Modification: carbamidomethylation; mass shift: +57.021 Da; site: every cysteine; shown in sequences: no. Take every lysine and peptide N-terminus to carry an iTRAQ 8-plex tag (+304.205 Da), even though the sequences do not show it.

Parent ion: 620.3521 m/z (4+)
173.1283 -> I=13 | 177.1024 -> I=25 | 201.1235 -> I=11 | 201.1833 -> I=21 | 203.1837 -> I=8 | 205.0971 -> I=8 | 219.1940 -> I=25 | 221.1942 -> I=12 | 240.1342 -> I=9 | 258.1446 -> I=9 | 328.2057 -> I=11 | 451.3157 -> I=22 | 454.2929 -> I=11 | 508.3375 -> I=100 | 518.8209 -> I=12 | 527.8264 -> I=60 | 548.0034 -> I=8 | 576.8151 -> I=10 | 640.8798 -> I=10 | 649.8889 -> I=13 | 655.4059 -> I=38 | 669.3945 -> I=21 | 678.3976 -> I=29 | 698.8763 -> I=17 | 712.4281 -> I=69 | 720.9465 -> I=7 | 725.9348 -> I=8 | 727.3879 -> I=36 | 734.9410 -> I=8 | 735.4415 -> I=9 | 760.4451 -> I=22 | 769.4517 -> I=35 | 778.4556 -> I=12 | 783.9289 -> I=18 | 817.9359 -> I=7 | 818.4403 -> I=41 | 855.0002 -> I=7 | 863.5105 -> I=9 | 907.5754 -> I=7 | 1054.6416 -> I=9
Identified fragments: 173.1283 int(IS-28); 177.1024 int(FG-28); 201.1235 int(IS); 205.0971 int(FG); 240.1342 int(GIS-18); 258.1446 int(GIS); 328.2057 y3^2; 451.3157 y1; 454.2929 b3-98^2; 508.3375 y2; 527.8264 b4-98^2; 576.8151 b4^2; 649.8889 b6-98^2; 655.4059 y3; 678.3976 b7-98^2; 698.8763 b6^2; 712.4281 y4; 727.3879 b7^2; 734.9410 b8-98^2; 735.4415 b8-98^2+i; 778.4556 b9-98^2; 783.9289 b8^2; 818.4403 b9-18^2; 863.5105 b11-98^2; 907.5754 b3-98; 1054.6416 b4-98
Proposed peptide: KS[+79.9663]TFPFGISLGFGK
Estimated confidence: uncertain, 60%
Other contenders: KST[+79.9663]FPFGISLGFGK (uncertain, 40%)
Observed mass: 2477.379 Da

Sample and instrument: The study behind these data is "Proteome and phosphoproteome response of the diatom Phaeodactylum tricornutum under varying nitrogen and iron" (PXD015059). Derived from Phaeodactylum tricornutum. Recorded for this sample: material: cells; fraction: fraction 1. Analysis was carried out on LTQ Orbitrap Velos.